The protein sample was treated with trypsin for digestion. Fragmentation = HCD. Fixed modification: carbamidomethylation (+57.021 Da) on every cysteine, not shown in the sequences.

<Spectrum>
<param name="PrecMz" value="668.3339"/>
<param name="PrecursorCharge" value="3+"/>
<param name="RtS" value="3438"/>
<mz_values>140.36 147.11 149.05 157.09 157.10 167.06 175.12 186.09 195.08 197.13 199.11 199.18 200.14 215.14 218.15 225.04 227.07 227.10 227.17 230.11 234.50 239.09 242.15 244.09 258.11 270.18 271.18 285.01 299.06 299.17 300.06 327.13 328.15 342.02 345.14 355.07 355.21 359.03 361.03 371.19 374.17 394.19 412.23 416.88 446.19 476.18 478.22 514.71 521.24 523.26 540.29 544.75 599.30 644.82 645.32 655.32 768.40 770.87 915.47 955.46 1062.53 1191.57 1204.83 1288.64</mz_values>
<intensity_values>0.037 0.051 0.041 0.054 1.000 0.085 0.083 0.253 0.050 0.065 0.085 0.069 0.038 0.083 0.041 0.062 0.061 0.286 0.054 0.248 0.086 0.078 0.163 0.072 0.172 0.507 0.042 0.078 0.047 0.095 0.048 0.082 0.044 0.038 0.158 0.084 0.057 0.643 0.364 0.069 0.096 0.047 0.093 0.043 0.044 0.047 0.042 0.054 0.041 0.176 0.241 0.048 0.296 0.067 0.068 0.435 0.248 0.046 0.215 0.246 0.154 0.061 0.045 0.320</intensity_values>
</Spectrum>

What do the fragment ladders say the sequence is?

A neutral mass of 2001.980 Da follows from the precursor at m/z 668.3339 with charge 3+.

With water plus a proton (19.018) as the starting point, the y ladder from the C-terminus reads:
y1 147.11: +128.09 = K
y2 218.15: +71.04 = A
y3 355.21: +137.06 = H
y4 412.23: +57.02 = G
y5 540.29: +128.06 = Q
y6 655.32: +115.03 = D
y7 768.40: +113.08 = L/I
y8 915.47: +147.07 = F
y9 1062.53: +147.06 = F
y10 1191.57: +129.04 = E
y11 1288.64: +97.07 = P
From the last y ion to the whole peptide (MH+): 714.35 = an open gap

b series, N-terminal residue first, counted from a proton (1.007):
b? 157.10: +156.09 = a gap (could be R, or G + V, in either order)
b? 270.18: +113.08 = L/I

From b 270.18, y 1288.64 and the neutral mass: 445.17 = an open gap

Together the steps give [156.09]L[445.17]PEFFLDQGHAK, with each open stretch written as its mass. L stands for leucine or isoleucine, which have the same mass.

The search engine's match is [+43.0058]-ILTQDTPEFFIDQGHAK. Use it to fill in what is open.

Gap 156.09 -> [+43.0058]-I (156.090)
Gap 445.17 -> TQDT (445.181)
Peptide mass: 2001.980 Da (calculated).

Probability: 99%
Fragment annotation:
157.10 → b1
270.18 → b2
655.32 → y6
1288.64 → y11
227.10 → int(PE)
186.09 → int(QG)
230.11 → int(TQ)
768.40 → y7
540.29 → y5
915.47 → y8
523.26 → y5-NH3
345.14 → int(TQD)
1062.53 → y9
374.17 → int(PEF)
412.23 → y4
199.11 → int(TP)
215.14 → int(LT)
327.13 → int(TQD-H2O)
244.09 → int(QD)
645.32 → y11(2+) iso1
644.82 → y11(2+)
197.13 → int(LT-H2O)
1191.57 → y10
355.21 → y3
147.11 → y1
218.15 → y2
200.14 → y2-H2O